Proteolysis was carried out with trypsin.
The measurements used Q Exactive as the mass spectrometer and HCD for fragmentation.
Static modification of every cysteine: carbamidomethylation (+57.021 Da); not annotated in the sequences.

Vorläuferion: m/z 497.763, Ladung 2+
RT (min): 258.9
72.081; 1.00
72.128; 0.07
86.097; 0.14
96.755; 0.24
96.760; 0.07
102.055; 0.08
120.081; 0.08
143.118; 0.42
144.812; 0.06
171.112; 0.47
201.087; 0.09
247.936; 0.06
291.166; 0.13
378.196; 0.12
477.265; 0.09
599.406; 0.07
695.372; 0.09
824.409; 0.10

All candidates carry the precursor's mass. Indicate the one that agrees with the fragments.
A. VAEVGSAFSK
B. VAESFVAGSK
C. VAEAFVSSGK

Chosen: C (VAEAFVSSGK). b and y ions that find a matching peak: 3 for A, 4 for B and 6 for C.

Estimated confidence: confident, 99%
Labelled peaks:
immonium V: 72.081
b2: 171.112
a2: 143.118
y3: 291.166
y4: 378.196
y8: 824.409
internal AE: 201.087
y7: 695.372
y5: 477.265
immonium F: 120.081
immonium E: 102.055